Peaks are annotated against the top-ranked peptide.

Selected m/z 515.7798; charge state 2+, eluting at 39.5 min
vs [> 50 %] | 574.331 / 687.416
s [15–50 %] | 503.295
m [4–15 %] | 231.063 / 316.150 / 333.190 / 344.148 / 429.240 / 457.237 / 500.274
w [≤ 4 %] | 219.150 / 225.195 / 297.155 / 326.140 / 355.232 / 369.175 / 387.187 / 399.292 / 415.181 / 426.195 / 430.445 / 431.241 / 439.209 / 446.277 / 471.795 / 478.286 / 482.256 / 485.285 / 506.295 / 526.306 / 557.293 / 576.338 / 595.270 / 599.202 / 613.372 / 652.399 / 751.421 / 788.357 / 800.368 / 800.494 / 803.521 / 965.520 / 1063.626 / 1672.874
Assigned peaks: 333.19 y(3); 446.28 y(4); 503.30 y(5); 574.33 y(6); 687.42 y(7); 800.49 y(8); 231.06 b(2); 344.15 b(3); 457.24 b(4); 429.24 y(4)-17; 485.29 y(5)-18; 326.14 b(3)-18; 316.15 a(3)
Best hit: N[Deamidated]DLLAGIASR (98%)
PTMs: deamidation on N1
Chemical formula: C43H75N13O16
Error: -0.4 ppm
Backbone bonds with an ion: 6 of 9
Protein match: Outer membrane receptor for ferrienterochelin and colicins (SAMN05444388_108106, A0A1M5RDD6)
Protein positions: 400-409
Protein's organism: Flavobacterium johnsoniae
Order taken from the database: N1-D2, A8-R10

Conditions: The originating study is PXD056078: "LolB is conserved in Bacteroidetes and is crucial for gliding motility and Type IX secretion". The sample derives from Flavobacterium johnsoniae. Digest: trypsin. Spectrometer: timsTOF Pro.